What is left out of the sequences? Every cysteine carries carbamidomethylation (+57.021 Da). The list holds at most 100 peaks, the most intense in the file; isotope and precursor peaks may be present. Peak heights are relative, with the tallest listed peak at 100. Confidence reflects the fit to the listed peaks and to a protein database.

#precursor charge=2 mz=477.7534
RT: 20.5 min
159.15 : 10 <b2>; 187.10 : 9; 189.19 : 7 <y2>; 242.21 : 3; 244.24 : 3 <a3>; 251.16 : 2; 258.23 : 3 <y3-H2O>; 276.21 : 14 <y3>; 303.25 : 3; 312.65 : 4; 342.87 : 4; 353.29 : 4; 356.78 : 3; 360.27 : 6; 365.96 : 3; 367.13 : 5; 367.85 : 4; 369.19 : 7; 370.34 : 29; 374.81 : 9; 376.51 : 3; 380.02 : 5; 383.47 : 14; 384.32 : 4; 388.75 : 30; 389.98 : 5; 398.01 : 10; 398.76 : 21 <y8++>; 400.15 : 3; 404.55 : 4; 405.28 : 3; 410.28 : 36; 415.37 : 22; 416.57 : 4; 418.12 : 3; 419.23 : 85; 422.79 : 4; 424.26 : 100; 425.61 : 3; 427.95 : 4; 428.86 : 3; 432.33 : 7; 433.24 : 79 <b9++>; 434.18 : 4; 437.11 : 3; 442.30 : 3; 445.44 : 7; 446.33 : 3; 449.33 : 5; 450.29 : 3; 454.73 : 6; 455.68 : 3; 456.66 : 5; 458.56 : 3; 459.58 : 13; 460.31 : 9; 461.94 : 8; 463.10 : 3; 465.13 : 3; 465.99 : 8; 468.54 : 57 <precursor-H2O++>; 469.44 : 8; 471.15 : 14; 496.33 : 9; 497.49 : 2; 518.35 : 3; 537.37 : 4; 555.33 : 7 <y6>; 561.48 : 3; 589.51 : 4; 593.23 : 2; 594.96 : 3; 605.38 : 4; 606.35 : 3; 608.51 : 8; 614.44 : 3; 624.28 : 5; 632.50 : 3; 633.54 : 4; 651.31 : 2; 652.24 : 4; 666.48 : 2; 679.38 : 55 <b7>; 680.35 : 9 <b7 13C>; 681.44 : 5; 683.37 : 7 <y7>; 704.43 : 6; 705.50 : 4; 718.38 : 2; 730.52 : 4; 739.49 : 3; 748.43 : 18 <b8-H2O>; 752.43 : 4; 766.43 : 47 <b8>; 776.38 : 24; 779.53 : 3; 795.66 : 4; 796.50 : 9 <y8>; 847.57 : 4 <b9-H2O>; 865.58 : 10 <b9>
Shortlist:
- SALQHAASVA (prob. 99%)
PTMs: none | Calculated monoisotopic mass: 953.4930 Da | Intensity explained: 34% | Bonds covered: 6 of 9 | Measured neutral mass: 953.492 Da | Termini: one end was not made by the enzyme | Order taken from the database: S1-A2, H5-A7

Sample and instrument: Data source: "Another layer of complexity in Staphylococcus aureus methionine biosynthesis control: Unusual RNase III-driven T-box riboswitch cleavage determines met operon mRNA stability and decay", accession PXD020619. Sample from Staphylococcus aureus subsp. aureus str. Newman. Sample conditions: strain: Newman; material: cells; medium: chemically defined medium without methionine; treatment: methionine addition after methionine deprivation; dose: 10 mM methionine; time: 240 min after methionine addition; method: Orbitrap Elite, label-free. Digested with trypsin. How were the ions fragmented? By CID. Fragment masses are of low resolution, good to about 0.5 m/z.